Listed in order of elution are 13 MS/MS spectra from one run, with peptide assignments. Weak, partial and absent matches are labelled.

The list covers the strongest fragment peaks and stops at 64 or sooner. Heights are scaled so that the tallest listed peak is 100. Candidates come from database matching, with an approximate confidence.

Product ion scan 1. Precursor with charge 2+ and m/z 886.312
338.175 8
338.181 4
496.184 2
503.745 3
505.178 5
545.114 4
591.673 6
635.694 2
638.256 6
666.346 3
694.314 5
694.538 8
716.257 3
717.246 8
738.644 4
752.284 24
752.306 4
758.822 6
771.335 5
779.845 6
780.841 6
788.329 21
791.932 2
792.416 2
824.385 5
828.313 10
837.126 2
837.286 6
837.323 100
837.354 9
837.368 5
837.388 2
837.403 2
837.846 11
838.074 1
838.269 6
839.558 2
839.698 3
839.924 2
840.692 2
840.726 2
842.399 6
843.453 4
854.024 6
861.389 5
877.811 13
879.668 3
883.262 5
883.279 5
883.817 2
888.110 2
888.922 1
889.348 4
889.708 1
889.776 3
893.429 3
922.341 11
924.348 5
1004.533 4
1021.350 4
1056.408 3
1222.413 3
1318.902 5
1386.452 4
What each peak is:
505.178	y3 +SY(+79.97)R
883.279	y7
1222.413	y10 +SDH
752.284	b6
889.348	b7 +H
922.341	y8-H3PO4
837.323	parent-H3PO4^2
877.811	parent-NH3^2
First choice: DRDYSDHPS(+79.97)GGSY(+79.97)R (prob. 35%) / DRDYSDHPS(+79.97)GGS(+79.97)YR (prob. 30%) / DRDYSDHPSGGS(+79.97)Y(+79.97)R (prob. 20%)

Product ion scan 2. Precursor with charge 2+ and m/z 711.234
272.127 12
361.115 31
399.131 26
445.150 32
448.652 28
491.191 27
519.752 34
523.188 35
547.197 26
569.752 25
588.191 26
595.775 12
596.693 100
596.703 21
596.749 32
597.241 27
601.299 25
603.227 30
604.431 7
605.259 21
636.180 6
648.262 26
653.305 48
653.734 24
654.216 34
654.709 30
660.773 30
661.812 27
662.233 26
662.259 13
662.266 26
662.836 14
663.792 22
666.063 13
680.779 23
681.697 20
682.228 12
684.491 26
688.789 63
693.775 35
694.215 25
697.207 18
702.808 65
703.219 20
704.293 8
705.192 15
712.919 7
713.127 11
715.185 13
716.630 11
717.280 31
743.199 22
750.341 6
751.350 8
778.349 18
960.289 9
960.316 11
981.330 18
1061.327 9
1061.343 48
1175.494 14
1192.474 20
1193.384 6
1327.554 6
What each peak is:
603.227	y4
717.280	y5 +N
960.289	y6 +Y(+79.97)
1061.343	y7 +T
596.703	y8^2 +M
654.216	y9^2 +D
361.115	b3 +NDM
705.192	b5 +TY(+79.97)
588.191	y8-NH3^2
662.233	parent-H3PO4^2
First choice: NDMTY(+79.97)NY(+79.97)ANR (prob. 98%)
Modifications: phosphorylation on Y5 and phosphorylation on Y7 | Calculated mass: 1420.4520 Da | Protein's organism: Homo sapiens | Residues the ladder does not order: Y7-R10

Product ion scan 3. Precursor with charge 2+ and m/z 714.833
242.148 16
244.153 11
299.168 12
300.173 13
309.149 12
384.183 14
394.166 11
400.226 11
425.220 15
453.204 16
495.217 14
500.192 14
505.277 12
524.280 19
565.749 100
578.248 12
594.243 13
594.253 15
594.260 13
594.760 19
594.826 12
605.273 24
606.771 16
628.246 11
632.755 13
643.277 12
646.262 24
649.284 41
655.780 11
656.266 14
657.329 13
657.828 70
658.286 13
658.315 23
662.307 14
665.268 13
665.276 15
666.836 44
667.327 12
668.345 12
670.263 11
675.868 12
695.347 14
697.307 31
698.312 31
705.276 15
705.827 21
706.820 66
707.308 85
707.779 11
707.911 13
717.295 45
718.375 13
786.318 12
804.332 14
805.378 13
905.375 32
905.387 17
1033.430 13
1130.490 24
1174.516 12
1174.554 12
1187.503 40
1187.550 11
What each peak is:
646.262	y4
717.295	y5 +A
804.332	y6 +S
905.375	y7 +T
1033.430	y8 +Q
1130.490	y9 +P
565.749	y9^2
1187.503	y10 +G
594.260	y10^2
658.286	y11^2 +Q
242.148	b2 +LQ
299.168	b3 +G
524.280	b5 +PQ
500.192	y3-NH3
628.246	y4-H2O
786.318	y6-H2O
649.284	y11-H2O^2
695.347	b7-NH3
705.827	parent-H2O^2
First choice: LQGPQTSAEVY(+79.97)R (prob. 99%)
Modifications: phosphorylation on Y11 | Calculated mass: 1427.6446 Da | Protein's organism: Homo sapiens | Residues the ladder does not order: E9-R12

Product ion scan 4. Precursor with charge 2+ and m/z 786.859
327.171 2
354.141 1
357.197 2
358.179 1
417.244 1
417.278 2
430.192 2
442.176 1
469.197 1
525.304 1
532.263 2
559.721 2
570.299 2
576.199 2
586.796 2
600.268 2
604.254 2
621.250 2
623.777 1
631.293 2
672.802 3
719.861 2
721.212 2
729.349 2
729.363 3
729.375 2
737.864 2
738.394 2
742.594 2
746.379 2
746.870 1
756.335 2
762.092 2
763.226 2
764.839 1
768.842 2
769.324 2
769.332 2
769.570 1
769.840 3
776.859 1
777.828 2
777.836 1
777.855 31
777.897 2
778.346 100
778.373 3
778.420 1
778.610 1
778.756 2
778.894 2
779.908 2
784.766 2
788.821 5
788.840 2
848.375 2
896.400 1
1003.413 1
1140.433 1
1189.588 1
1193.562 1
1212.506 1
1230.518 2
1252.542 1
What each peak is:
417.244	y3 +LER
1003.413	y7
623.777	y9^2 +SR
327.171	b3 +QTP
570.299	b5 +SR
737.864	parent-H3PO4^2
777.855	parent-H2O^2
778.346	parent-NH3^2
First choice: QTPSREY(+79.97)VDLER (prob. 90%)
Modifications: phosphorylation on Y7 | Calculated mass: 1571.6981 Da | Protein's organism: Homo sapiens | Residues the ladder does not order: Q1-P3, S4-R5, E6-D9, L10-R12

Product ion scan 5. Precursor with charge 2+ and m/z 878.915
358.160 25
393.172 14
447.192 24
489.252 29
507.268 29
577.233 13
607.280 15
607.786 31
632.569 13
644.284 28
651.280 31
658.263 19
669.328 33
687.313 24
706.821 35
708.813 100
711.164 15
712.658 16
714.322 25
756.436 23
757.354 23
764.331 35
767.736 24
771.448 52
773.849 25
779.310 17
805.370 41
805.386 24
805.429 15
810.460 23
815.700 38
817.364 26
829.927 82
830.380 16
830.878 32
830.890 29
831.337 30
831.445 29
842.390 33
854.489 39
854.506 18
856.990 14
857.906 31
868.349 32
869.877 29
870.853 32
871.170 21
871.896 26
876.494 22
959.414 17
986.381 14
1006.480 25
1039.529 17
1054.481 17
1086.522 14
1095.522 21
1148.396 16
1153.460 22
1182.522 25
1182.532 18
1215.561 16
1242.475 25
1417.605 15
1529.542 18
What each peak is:
805.370	y7
986.381	y8 +T(+79.97)
1182.522	y10 +PV
708.813	y12^2 +PH
771.448	b7
651.280	y11-H2O^2
764.331	y13-NH3^2
854.489	b8-H3PO4
829.927	parent-H3PO4^2
First choice: VLQPHPVT(+79.97)PSDTETR (prob. 90%)
Modifications: phosphorylation on T8 | Calculated mass: 1755.8193 Da | Protein's organism: Homo sapiens | Residues the ladder does not order: V1-Q3, P4-H5, P6-V7, P9-R15

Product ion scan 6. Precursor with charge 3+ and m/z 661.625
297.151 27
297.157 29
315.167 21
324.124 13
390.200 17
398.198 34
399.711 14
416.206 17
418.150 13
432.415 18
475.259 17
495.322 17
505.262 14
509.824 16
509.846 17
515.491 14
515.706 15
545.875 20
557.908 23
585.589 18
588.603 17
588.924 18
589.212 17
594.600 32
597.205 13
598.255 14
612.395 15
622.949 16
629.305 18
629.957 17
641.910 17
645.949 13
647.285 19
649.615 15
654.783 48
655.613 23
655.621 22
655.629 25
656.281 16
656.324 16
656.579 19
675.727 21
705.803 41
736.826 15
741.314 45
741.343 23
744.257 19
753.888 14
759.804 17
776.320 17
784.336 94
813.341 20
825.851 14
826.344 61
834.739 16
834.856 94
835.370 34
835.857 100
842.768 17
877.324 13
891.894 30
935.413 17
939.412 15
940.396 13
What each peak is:
418.150	y2 +Y(+79.97)R
589.212	y4 +GN
654.783	y10^2
784.336	y13^2 +SAT
834.856	y14^2 +T
594.600	y15^3 +I
315.167	b3 +NSI
416.206	b4 +T
825.851	y14-H2O^2
826.344	y14-NH3^2
297.157	b3-H2O
398.198	b4-H2O
655.621	parent-H2O^3
First choice: NSITSATDEQPHIGNY(+79.97)R (prob. 90%)
Modifications: phosphorylation on Y16 | Calculated mass: 1981.8531 Da | Protein's organism: Homo sapiens | Residues the ladder does not order: N1-S2, S5-T7, D8-I13, G14-N15, Y16-R17

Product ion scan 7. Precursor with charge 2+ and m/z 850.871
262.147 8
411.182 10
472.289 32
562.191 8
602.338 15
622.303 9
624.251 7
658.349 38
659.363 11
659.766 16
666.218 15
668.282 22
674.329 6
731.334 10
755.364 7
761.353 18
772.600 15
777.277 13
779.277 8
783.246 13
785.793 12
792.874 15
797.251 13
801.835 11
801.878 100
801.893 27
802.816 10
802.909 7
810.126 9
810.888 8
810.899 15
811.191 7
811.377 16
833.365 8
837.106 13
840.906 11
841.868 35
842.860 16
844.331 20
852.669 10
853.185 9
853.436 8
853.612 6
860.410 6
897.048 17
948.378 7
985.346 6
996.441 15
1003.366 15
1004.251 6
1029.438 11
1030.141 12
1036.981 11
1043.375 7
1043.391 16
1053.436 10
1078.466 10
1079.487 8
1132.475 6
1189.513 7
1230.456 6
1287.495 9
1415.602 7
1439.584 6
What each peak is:
262.147	y2 +SR
472.289	y4 +PL
658.349	y6 +GE
860.410	y8 +SD
1287.495	y11 +EMS(+79.97)
674.329	b6
1043.391	b9 +S(+79.97)SD
1439.584	b13
755.364	y7-H2O
1189.513	y11-H3PO4
801.878	parent-H3PO4^2
841.868	parent-H2O^2
First choice: RGSLEMS(+79.97)SDGEPLSR (prob. 75%) / RGSLEMSS(+79.97)DGEPLSR (prob. 15%)
Protein's organism: Homo sapiens

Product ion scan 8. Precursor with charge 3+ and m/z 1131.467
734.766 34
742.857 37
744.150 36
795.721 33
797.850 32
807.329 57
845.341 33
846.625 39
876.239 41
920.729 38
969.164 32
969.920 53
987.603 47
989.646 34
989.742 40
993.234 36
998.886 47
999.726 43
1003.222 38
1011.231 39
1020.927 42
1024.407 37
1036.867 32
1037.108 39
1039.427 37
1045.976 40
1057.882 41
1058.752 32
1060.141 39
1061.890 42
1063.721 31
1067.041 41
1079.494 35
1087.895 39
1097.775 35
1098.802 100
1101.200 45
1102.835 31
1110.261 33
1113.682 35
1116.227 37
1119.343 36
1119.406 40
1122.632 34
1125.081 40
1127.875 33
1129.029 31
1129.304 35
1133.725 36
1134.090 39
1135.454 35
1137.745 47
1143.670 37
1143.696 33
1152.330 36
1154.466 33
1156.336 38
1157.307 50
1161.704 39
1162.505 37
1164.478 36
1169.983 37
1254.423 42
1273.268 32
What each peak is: nothing assigned
First choice: unknown

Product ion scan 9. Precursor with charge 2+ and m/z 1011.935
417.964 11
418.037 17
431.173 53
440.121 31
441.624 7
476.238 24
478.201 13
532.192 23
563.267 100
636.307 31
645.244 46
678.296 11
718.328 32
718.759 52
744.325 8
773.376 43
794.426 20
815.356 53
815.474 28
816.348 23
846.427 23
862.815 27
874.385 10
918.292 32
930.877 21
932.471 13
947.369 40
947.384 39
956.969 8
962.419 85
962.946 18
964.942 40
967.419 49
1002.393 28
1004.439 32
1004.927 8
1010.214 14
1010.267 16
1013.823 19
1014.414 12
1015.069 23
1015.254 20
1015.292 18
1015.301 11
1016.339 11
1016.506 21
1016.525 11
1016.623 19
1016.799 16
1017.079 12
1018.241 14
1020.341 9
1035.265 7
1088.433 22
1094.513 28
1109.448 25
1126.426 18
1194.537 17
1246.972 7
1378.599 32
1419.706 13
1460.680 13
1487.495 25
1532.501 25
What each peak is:
476.238	y4
563.267	y5 +S
678.296	y6 +D
1378.599	y12
645.244	b4
744.325	b5 +V
815.356	b6 +A
773.376	y7-H2O
962.946	parent-H3PO4^2
First choice: KIY(+79.97)C(+57.02)VAC(+57.02)QELDSDVDK (prob. 90%)
Modifications: phosphorylation on Y3, carbamidomethylation on C4 and carbamidomethylation on C7 | Calculated mass: 2021.8475 Da | Protein's organism: Homo sapiens | Residues the ladder does not order: K1-C4, C7-L10, D13-K16

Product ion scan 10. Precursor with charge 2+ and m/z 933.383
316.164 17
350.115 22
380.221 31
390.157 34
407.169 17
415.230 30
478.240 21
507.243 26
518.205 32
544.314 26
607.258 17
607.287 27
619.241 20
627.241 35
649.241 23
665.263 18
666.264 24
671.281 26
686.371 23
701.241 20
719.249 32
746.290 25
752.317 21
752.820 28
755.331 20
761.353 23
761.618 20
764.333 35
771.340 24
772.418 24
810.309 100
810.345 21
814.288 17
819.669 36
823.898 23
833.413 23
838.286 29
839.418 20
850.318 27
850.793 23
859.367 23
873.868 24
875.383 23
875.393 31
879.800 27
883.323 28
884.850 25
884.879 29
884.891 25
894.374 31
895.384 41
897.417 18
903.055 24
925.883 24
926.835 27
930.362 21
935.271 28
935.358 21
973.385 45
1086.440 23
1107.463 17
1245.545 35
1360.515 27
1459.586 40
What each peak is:
771.340	y6
973.385	y8 +DS
1360.515	y11 +EEE
1459.586	y12 +V
810.309	y13^2 +C(+57.02)
407.169	b3 +VFC(+57.02)
764.333	b6 +VEE
544.314	y5-H3PO4
First choice: VFC(+57.02)VEEEDSESS(+79.97)LQK (prob. 55%) / VFC(+57.02)VEEEDSES(+79.97)SLQK (prob. 40%)
Protein's organism: Homo sapiens

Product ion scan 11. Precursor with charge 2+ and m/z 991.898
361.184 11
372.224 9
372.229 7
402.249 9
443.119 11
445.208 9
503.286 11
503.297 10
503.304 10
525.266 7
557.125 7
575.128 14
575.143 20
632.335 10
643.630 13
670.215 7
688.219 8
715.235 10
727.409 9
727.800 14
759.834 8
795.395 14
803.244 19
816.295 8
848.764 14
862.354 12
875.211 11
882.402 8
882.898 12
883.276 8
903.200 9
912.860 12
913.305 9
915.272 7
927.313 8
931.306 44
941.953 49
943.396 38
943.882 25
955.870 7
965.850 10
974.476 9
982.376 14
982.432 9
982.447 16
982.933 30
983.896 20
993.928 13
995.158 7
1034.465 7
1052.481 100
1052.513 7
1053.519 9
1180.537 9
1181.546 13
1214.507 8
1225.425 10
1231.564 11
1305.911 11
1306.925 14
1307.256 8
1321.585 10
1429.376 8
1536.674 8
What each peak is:
402.249	y3 +INR
503.297	y4 +T
632.335	y5 +E
795.395	y6 +Y
1052.481	y8 +PC(+57.02)
1180.537	y9 +Q
575.143	b4
688.219	b5 +L
803.244	b6 +D
931.306	b7 +Q
1034.465	y8-H2O
557.125	b4-H2O
670.215	b5-H2O
913.305	b7-H2O
1181.546	y9+i
First choice: TDDY(+79.97)LDQPC(+57.02)YETINR (prob. 99%)
Modifications: phosphorylation on Y4 and carbamidomethylation on C9 | Calculated mass: 1981.7765 Da | Protein's organism: Homo sapiens | Residues the ladder does not order: T1-Y4, P8-C9, I13-R15

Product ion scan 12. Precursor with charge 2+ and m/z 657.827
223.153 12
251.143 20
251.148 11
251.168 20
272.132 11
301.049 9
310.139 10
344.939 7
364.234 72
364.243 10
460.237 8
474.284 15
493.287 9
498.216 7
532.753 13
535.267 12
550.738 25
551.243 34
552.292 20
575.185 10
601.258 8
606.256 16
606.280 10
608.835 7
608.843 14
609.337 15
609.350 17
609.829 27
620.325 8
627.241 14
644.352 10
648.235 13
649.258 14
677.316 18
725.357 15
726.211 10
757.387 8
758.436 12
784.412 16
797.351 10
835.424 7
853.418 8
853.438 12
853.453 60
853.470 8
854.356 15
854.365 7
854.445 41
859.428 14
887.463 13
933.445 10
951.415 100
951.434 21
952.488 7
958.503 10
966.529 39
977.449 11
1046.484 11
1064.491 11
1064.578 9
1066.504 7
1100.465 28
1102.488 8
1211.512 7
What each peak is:
460.237	y4
627.241	y5 +S(+79.97)
797.351	y7 +GL
854.365	y8 +G
951.415	y9 +P
1064.491	y10 +I
532.753	y10^2
251.148	b2 +IH
364.234	b3 +I
853.438	y9-H3PO4
966.529	y10-H3PO4
1046.484	y10-H2O
552.292	y11-H3PO4^2
223.153	a2
608.835	parent-H3PO4^2
First choice: IHIPGGLS(+79.97)PESK (prob. 90%) / IHIPGGLSPES(+79.97)K (prob. 5%)
Modifications: phosphorylation on S8 | Calculated mass: 1313.6381 Da | Protein's organism: Homo sapiens | Residues the ladder does not order: I1-H2, G6-L7, P9-K12

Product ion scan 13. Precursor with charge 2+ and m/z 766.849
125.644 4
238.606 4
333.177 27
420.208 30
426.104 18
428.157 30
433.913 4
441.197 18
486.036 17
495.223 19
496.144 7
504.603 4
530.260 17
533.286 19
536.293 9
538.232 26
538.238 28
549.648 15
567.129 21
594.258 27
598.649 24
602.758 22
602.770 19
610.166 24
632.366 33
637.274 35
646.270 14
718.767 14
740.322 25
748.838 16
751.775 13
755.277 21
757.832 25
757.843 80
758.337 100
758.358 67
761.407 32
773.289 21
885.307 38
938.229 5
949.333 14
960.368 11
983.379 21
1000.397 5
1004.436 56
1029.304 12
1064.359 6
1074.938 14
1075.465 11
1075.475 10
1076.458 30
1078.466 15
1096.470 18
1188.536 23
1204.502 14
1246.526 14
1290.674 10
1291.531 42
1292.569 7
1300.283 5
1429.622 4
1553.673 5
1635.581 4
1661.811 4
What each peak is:
420.208	y4
533.286	y5 +L
1075.475	y9
538.238	y9^2
1204.502	y10 +E
602.758	y10^2
1291.531	y11 +S
646.270	y11^2
1000.397	b8
594.258	y10-NH3^2
637.274	y11-H2O^2
441.197	b4-NH3
983.379	b8-NH3
1096.470	b9-NH3
757.843	parent-H2O^2
758.337	parent-NH3^2
First choice: QLSEY(+79.97)EGILDASK (prob. 90%)
Modifications: phosphorylation on Y5 | Calculated mass: 1531.6807 Da | Protein's organism: Homo sapiens | Residues the ladder does not order: Q1-L2, Y5-I8, D10-K13

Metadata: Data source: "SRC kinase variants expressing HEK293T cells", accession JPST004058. This one is from Homo sapiens. Recorded for this sample: strain: HEK293T; material: cell lysate; extract: TiO2 phosphopeptide enrichment. Enzymatic digestion was performed using trypsin.